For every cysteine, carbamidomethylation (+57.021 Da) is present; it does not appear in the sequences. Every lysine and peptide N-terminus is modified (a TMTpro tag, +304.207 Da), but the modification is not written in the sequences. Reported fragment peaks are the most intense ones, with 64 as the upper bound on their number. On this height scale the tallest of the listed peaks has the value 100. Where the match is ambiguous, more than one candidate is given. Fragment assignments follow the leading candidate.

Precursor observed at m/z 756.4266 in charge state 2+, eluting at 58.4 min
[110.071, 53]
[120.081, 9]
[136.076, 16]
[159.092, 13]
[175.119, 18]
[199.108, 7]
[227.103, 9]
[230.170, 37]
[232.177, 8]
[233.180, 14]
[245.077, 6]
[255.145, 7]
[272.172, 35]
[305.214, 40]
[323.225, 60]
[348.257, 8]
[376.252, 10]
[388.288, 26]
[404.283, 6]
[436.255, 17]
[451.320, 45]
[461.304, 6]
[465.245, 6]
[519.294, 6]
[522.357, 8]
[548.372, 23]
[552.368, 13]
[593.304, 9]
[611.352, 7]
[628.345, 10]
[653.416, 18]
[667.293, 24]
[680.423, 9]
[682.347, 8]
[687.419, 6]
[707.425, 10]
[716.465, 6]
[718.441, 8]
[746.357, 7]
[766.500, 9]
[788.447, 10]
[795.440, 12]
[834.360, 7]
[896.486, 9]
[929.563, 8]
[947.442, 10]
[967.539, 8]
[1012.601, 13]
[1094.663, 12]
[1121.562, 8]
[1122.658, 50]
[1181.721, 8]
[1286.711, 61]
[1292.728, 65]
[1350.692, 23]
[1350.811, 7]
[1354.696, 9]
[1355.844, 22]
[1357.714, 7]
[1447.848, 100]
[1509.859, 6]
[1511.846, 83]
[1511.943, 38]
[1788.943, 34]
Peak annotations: 451.320 y1 +K, 552.368 y2 +T, 653.416 y3 +T, 766.500 y4 +L, 929.563 y5 +Y, 436.255 b1 +M, 746.357 b3 +M[Oxidation]Y, 1012.601 y6-CH4SO, 519.294 b2-CH4SO, 795.440 b4-CH4SO, 896.486 b5-CH4SO, 1511.846 prec, 136.076 immonium Y, 305.214 whole tag
Likeliest peptide: MM[Oxidation]YLTTK
Conf.: probable
Theoretical neutral mass: 1510.8385 Da
Precursor error: +0.1 ppm
Share of listed intensity explained: 24%
Cleavages seen: 6 of 6
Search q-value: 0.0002
Protein match: MAGUK p55 subfamily member 2 (Mpp2, D3ZAA9)
Protein positions: 321-327
Taxon: Rattus norvegicus
Observed mass: 1510.839 Da
Order not fixed by the main ion series: none

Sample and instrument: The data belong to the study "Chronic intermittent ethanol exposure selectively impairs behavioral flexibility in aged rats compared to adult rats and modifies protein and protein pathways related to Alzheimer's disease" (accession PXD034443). The sample under study is from Rattus norvegicus. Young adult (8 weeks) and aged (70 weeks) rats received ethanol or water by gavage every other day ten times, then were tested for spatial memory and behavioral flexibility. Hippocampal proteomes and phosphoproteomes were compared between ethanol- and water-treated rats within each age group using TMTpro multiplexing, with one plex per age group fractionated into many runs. Experimental condition: material: hippocampus; time: young adult (8 weeks old at start); tmt mix: ethanol gavage and water gavage rats; fraction: 16. Proteolysis was carried out with trypsin. MS used: Q Exactive HF.